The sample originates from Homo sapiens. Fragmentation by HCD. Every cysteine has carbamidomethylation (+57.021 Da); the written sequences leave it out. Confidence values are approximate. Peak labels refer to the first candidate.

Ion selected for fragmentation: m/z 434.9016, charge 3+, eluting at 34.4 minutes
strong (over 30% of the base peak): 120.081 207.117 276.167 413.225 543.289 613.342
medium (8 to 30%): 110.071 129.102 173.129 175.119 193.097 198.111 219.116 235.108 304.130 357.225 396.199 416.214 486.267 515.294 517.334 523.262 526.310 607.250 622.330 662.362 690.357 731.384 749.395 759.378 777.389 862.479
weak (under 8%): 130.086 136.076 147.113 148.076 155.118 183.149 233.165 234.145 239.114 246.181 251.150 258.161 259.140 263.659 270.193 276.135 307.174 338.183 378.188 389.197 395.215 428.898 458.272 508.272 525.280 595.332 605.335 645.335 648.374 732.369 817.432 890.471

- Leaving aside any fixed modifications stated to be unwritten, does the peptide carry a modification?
  No, nothing to report.

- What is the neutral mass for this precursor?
  It comes to 1301.683 Da, via (m/z − 1.00728) × 3.

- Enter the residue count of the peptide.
  Length: 11 residues.

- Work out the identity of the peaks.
  y1 +R 175.119, y2 +T 276.167, y3 +H 413.225, y3++ 207.117, y4 +I 526.310, y4++ 263.659, y5 +S 613.342, y5++ 307.174, y7 +GF 817.432, b2 +RL 270.193, b3 +S 357.225, b4 +E 486.267, b5 +G 543.289, b6 +F 690.357, b7 +S 777.389, b7++ 389.197, b8 +I 890.471, y2-NH3 259.140, y3-H2O 395.215, y3-NH3 396.199, y3-H2O++ 198.111, y5-H2O 595.332, b5-H2O 525.280, b7-H2O 759.378, a4 458.272, a5 515.294, a6 662.362, a7 749.395, a8 862.479, precursor-H2O+++ 428.898, int FS 235.108, int HT 239.114, int IH 251.150, int SIH 338.183, imm. H 110.071, imm. F 120.081

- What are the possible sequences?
  1. RLSEGFSIHTR (confidence 99%)